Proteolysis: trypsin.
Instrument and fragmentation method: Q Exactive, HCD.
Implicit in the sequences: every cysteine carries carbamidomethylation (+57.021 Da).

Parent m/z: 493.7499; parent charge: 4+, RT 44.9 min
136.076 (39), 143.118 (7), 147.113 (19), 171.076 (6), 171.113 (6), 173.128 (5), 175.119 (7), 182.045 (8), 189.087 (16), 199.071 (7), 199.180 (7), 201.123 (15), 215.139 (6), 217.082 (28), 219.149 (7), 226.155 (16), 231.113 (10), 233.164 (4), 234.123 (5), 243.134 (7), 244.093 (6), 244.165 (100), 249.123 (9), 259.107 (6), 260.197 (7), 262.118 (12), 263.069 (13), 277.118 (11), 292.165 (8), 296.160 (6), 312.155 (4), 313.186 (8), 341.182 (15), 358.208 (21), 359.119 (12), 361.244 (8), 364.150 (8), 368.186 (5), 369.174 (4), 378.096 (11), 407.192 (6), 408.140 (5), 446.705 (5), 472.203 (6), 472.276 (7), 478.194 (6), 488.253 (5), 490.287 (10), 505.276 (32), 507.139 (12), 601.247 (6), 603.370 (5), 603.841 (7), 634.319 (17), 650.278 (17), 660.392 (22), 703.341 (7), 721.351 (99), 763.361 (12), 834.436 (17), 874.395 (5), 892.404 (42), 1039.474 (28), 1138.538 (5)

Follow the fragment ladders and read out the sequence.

For precursor m/z 493.7499 and charge 4+: neutral mass 1970.970 Da.

y series | from C-terminus | start H2O + H+ (19.018):
y1 147.113: +128.095 = K
y2 244.165: +97.052 = P
y3 358.208: +114.043 = N
y4 505.276: +147.068 = F
y5 634.319: +129.043 = E
y6 721.351: +87.032 = S
y7 834.436: +113.085 = L/I
Delta (MH+ - last y): 1137.54 = a gap, not read here

Stepping through the b ions from the N-terminus, beginning from a proton (1.007):
b2 292.165: +291.158 = a gap that fits K + Y (order open)
b3 407.192: +115.027 = D
b5 650.278: +243.086 = a gap that fits D + Q, or E + N, or G + W (order open)
b6 763.361: +113.083 = L/I
b7 892.404: +129.043 = E
b8 1039.474: +147.070 = F
b9 1138.538: +99.064 = V

Together the steps give <291.158>D<243.086>LEFVLSEFNPK, with each open stretch written as its mass. Any L could be I.

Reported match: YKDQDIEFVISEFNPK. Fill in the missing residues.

291.158: YK, 291.158 by calculation
243.086: QD, 243.086 by calculation
The whole peptide comes to 1970.963 Da, against 1970.970 measured.

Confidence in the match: firm, 99%
Fragment ions: 147.11 y1; 244.17 y2; 358.21 y3; 505.28 y4; 634.32 y5; 721.35 y6; 834.44 y7; 292.17 b2; 407.19 b3; 650.28 b5; 763.36 b6; 892.40 b7; 446.71 b7 2+; 1039.47 b8; 1138.54 b9; 226.16 y2-H2O; 341.18 y3-NH3; 488.25 y4-NH3; 703.34 y6-H2O; 874.40 b7-H2O; 173.13 int. IS-CO; 189.09 int. SE-CO; 199.07 int. SE-H2O; 201.12 int. IS; 215.14 int. IE-CO; 217.08 int. SE; 234.12 int. FN-CO; 243.13 int. IE; 244.09 int. DQ; 249.12 int. EF-CO; 259.11 int. EF-H2O; 262.12 int. FN; 277.12 int. EF; 359.12 int. DQD; 364.15 int. SEF; 472.20 int. DQDI; 478.19 int. SEFN; 136.08 imm(Y)